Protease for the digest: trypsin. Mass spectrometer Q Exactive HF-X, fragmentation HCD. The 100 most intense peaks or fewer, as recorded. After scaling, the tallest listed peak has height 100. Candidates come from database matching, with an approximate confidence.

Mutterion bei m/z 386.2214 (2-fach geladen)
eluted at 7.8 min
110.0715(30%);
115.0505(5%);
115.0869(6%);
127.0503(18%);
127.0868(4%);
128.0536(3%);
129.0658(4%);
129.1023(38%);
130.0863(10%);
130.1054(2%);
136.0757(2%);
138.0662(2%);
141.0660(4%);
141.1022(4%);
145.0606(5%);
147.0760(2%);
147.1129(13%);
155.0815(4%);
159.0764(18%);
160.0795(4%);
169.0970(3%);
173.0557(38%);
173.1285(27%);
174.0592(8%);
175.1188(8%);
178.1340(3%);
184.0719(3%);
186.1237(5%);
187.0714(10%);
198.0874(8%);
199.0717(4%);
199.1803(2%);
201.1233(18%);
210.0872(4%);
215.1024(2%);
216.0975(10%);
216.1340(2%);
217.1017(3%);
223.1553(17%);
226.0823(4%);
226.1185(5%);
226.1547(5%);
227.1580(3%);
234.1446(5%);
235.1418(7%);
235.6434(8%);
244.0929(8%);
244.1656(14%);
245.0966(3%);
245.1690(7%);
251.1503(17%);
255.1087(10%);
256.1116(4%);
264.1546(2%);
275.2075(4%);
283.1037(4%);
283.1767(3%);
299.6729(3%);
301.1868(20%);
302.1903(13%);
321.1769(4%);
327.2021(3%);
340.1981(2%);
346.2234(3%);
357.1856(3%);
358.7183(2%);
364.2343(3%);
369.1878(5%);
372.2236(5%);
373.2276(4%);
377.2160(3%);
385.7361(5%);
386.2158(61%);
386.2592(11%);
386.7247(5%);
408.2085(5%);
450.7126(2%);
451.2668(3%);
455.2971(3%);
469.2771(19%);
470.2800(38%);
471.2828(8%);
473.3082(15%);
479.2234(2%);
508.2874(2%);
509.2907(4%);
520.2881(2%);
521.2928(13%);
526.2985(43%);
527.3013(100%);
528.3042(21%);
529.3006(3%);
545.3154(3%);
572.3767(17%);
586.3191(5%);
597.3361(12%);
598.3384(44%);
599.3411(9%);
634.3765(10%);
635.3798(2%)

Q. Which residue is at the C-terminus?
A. Lysine, written K.

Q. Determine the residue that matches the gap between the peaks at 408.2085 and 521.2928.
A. Gap of 113.0843 observed, consistent with residue mass 113.0841 for leucine or isoleucine (L/I).

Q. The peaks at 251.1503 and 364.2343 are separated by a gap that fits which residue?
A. Between the peaks lies a gap of 113.0840, matching leucine or isoleucine (L/I), for which the residue mass is 113.0841.

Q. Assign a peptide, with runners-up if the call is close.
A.
1. HLLSSSK | 99%

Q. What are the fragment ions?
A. 110.07 imm(H); 129.10 y1-H2O; 130.09 y1-NH3; 130.11 y1-H2O 13C; 147.11 y1; 216.13 y2-H2O; 223.16 a2; 234.14 y2; 251.15 b2; 321.18 y3; 346.22 b3-H2O; 364.23 b3; 377.22 prec-H2O++; 408.21 y4; 451.27 b4; 520.29 b5-H2O; 521.29 y5; 634.38 y6; 635.38 y6 13C

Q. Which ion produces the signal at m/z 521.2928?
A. m/z 521.2928: y5, the last 5 residues (LSSSK), charge 1+.